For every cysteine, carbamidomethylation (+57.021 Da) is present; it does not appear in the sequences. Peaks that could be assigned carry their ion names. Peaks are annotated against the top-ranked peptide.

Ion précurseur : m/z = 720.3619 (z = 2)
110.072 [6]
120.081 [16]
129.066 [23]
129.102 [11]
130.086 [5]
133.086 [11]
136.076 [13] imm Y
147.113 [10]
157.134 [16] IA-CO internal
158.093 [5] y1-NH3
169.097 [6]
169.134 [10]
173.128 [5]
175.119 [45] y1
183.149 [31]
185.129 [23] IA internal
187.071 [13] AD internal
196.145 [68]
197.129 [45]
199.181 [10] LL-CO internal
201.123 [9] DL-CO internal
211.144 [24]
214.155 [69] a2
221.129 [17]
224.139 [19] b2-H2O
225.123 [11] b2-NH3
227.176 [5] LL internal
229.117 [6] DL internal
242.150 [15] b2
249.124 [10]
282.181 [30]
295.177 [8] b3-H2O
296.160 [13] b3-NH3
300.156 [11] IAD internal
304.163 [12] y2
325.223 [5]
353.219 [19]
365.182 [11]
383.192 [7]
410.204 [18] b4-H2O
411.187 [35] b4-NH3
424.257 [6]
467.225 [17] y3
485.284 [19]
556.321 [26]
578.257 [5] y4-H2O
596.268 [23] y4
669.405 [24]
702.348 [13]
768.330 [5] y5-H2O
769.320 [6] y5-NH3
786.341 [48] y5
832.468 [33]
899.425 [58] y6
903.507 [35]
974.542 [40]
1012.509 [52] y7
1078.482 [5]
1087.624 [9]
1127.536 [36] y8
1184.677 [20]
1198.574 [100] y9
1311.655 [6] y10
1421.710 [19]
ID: QIADLLW[Trp->Kynurenin]EYER
ID confidence: 90%
Mods: oxidation to kynurenine on W7
Molecular formula: C65H98N16O21
Monoisotopic mass: 1438.7092 Da
Precursor error: +0.0 ppm
Share of listed intensity explained: 54%
Measured neutral mass: 1438.709 Da
Stretches of unproven order: none

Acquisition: Species in the dataset: Spodoptera frugiperda and Trichoplusia ni. The sample: strain: Sf21; material: cells; extract: tryptic peptides, high pH reversed-phase prefractionated; method: MaxQuant Andromeda peak list, HCD FTMS. For digestion, trypsin was used. Fragments with a clear isotope pattern were recalculated as singly charged ions.